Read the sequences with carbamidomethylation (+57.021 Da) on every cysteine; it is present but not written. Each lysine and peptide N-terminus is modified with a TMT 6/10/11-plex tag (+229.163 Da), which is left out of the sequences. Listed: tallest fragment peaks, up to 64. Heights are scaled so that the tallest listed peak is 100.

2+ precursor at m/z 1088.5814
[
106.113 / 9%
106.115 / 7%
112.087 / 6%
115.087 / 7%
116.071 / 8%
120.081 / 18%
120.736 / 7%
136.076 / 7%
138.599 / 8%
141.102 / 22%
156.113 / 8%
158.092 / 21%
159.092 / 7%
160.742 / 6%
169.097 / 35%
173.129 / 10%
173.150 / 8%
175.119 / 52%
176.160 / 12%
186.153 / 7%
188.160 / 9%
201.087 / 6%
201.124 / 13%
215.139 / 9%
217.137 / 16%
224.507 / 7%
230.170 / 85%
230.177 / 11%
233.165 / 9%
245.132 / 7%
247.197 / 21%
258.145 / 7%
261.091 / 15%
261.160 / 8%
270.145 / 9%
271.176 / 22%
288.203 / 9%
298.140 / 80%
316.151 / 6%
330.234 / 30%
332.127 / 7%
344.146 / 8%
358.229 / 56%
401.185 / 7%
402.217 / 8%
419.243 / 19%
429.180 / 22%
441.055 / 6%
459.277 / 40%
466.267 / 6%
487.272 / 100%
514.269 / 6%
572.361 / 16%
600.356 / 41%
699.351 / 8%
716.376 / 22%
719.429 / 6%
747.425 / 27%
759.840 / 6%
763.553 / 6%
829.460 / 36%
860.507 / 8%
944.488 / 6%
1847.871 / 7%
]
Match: QEIFLGSLDDIPAEMLR
Confidence: very strong
Modifications: only the fixed ones
Elemental formula: C94[13C]4H159N22[15N]O30S
Theoretical neutral mass: 2175.1448 Da
Mass error: +1.6 ppm
Bonds covered: 11 of 16
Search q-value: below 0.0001
Protein: Elongator complex protein 4 (Elp4, Q9VMQ7)
Protein's organism: Drosophila melanogaster
Observed mass: 2175.148 Da
Explained peaks:
[
106.113 / 9% [unassigned]
106.115 / 7% [unassigned]
112.087 / 6% [imm(R-NH3)]
115.087 / 7% [unassigned]
116.071 / 8% [unassigned]
120.081 / 18% [imm(F)]
120.736 / 7% [unassigned]
136.076 / 7% [unassigned]
138.599 / 8% [unassigned]
141.102 / 22% [int PA-CO]
156.113 / 8% [unassigned]
158.092 / 21% [y1-NH3+]
159.092 / 7% [unassigned]
160.742 / 6% [unassigned]
169.097 / 35% [int PA]
173.129 / 10% [int SL-CO]
173.150 / 8% [unassigned]
175.119 / 52% [y1+]
176.160 / 12% [unassigned]
186.153 / 7% [unassigned]
188.160 / 9% [unassigned]
201.087 / 6% [int AE]
201.124 / 13% [int SL]
215.139 / 9% [unassigned]
217.137 / 16% [int ML-CO]
224.507 / 7% [unassigned]
230.170 / 85% [intact tag]
230.177 / 11% [unassigned]
233.165 / 9% [int IF-CO]
245.132 / 7% [int ML]
247.197 / 21% [unassigned]
258.145 / 7% [int LGS]
261.091 / 15% [int EM]
261.160 / 8% [int IF]
270.145 / 9% [unassigned]
271.176 / 22% [y2-NH3+]
288.203 / 9% [y2+]
298.140 / 80% [int PAE]
316.151 / 6% [int SLD]
330.234 / 30% [a1+]
332.127 / 7% [int AEM]
344.146 / 8% [int LDD]
358.229 / 56% [b1+]
401.185 / 7% [unassigned]
402.217 / 8% [y3-NH3+]
419.243 / 19% [y3+]
429.180 / 22% [int PAEM]
441.055 / 6% [unassigned]
459.277 / 40% [a2+]
466.267 / 6% [unassigned]
487.272 / 100% [b2+]
514.269 / 6% [unassigned]
572.361 / 16% [a3+]
600.356 / 41% [b3+]
699.351 / 8% [y6-NH3+]
716.376 / 22% [y6+]
719.429 / 6% [a4+]
747.425 / 27% [b4+]
759.840 / 6% [unassigned]
763.553 / 6% [unassigned]
829.460 / 36% [y7+]
860.507 / 8% [b5+]
944.488 / 6% [y8+]
1847.871 / 7% [unassigned]
]

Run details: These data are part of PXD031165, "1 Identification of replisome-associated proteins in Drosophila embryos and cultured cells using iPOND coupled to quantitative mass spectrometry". The origin of the sample is Drosophila melanogaster. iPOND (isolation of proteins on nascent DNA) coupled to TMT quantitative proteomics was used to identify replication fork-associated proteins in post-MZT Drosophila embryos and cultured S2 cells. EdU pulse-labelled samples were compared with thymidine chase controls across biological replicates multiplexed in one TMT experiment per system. Enzyme used for proteolysis: trypsin. Fragmentation: HCD.